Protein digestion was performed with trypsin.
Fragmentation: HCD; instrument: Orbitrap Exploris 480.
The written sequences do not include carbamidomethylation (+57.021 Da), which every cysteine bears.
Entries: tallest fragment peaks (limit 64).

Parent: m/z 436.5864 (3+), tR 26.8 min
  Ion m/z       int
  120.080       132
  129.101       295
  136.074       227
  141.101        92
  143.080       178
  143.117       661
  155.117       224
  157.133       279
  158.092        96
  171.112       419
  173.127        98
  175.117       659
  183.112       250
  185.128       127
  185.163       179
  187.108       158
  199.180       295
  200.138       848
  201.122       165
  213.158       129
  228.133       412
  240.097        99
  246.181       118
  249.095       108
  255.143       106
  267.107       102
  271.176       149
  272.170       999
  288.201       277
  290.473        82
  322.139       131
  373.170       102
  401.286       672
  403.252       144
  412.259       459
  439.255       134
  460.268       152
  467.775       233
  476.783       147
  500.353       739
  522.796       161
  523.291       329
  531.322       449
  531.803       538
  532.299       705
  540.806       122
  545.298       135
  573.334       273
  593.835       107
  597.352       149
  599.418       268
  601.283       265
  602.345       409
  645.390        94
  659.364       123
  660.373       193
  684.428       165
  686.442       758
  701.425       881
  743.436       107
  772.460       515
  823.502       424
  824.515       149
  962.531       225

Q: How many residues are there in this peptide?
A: Residues: 11.

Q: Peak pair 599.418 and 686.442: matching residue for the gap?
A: The gap amounts to 87.024; the matching residue is serine (S) at residue mass 87.032.

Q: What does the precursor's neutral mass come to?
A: 1306.737 Da, obtained as 3 × (m/z − 1.00728).

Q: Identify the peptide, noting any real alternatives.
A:
#1 NLQEHSVVLIR [firm]

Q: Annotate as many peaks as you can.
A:
158.092,y1-NH3
175.117,y1
200.138,a2
228.133,b2
271.176,y2-NH3
288.201,y2
401.286,y3
403.252,y7-H2O^2
412.259,y7^2
467.775,y8-H2O^2
476.783,y8^2
500.353,y4
531.803,y9-H2O^2
532.299,y9-NH3^2
540.806,y9^2
597.352,y10^2
599.418,y5
686.442,y6
823.502,y7

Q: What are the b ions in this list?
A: b2.

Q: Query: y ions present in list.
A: y1, y2, y3, y4, y5, y6, y7, y8, y9 and y10.

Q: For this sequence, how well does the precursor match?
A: theoretical_mz=436.5859; error=+1.2 ppm.

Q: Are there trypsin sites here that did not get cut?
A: The peptide contains none.